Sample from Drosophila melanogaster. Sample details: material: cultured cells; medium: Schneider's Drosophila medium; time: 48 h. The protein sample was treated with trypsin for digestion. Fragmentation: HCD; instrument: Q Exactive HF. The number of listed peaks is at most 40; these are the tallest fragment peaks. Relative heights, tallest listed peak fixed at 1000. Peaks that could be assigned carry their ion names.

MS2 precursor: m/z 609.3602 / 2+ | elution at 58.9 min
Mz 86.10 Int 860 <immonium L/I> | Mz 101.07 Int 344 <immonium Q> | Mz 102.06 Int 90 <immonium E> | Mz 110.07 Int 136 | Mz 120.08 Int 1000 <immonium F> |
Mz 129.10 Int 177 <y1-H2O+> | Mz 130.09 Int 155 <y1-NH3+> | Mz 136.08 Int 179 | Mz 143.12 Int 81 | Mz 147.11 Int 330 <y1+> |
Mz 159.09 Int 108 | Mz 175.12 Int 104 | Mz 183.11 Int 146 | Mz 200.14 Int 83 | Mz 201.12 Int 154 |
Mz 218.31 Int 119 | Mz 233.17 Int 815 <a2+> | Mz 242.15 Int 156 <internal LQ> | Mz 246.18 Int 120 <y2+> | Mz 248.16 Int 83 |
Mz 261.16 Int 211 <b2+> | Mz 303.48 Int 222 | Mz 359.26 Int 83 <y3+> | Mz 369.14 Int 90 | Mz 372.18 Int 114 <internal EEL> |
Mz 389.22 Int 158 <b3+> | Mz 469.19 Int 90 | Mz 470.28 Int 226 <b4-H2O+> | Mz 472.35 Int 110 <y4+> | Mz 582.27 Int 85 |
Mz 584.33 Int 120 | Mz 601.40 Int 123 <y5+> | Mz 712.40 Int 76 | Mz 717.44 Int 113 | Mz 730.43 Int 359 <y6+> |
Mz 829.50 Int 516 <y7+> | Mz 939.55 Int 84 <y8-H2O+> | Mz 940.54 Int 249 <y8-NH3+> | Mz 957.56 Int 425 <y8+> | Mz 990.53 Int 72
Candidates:
* FLQVEELLVK 99%
Mods: none; Molecular formula: C58H96N12O16; Monoisotopic mass: 1216.7067 Da; Bond coverage: 8 of 9; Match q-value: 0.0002; Measured neutral mass: 1216.706 Da